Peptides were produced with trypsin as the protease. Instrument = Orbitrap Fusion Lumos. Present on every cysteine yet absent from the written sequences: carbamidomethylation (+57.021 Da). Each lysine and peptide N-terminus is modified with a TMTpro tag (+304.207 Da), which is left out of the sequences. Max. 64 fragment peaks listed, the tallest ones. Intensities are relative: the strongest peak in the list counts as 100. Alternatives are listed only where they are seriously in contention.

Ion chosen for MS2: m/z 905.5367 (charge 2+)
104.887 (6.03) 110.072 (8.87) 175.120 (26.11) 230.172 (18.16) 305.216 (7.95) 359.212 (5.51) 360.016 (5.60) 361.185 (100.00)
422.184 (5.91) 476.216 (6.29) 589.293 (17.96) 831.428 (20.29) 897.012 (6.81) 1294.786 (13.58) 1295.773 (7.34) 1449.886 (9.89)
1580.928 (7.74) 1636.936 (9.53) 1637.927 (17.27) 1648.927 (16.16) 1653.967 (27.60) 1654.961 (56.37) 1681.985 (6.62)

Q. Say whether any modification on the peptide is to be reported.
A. No, none to report.

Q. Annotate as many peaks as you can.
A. 175.120 [y1 +R] | 361.185 [y3 +GE] | 476.216 [y4 +D] | 589.293 [y5 +L] | 831.428 [y7 +LE] | 1449.886 [b7] | 897.012 [precursor-NH3 2+] | 305.216 [tag ion]

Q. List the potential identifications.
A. KIELELDGER (prob. 0.99)

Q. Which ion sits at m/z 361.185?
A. For m/z 361.185, the assignment is y3: the last 3 residues (GER), charge 1+.

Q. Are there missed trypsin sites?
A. The count is 1, after K1.

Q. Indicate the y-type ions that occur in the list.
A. y1, y3, y4, y5 and y7.